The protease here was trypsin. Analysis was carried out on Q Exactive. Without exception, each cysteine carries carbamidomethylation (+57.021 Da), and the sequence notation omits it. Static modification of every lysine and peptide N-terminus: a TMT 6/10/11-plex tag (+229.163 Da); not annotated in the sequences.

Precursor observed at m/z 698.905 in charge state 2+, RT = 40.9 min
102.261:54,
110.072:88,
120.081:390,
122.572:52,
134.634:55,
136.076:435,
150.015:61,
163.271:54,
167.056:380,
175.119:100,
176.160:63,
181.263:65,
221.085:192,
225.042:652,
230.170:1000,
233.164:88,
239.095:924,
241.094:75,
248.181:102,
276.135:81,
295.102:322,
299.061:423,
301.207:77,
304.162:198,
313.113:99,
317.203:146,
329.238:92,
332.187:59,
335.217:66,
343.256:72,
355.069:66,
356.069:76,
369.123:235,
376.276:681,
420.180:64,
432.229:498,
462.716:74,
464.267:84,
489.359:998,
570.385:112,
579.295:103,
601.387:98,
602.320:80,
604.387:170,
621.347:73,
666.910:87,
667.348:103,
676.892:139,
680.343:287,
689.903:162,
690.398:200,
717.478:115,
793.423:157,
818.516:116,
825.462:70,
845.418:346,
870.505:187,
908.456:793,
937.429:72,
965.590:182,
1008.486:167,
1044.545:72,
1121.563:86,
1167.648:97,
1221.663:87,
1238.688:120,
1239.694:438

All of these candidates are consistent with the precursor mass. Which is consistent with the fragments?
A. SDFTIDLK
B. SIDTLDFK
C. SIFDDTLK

SDFTIDLK, choice A. b and y ions matched to peaks: 12 for A, 2 for B and 4 for C.

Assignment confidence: secure, 99%
Assigned peaks: 376.276 is y1 +K; 489.359 is y2 +L; 604.387 is y3 +D; 717.478 is y4 +I; 818.516 is y5 +T; 965.590 is y6 +F; 317.203 is b1 +S; 432.229 is b2 +D; 579.295 is b3 +F; 680.343 is b4 +T; 793.423 is b5 +I; 908.456 is b6 +D; 689.903 is precursor-H2O^2; 690.398 is precursor-NH3^2; 120.081 is imm F; 230.170 is cleaved tag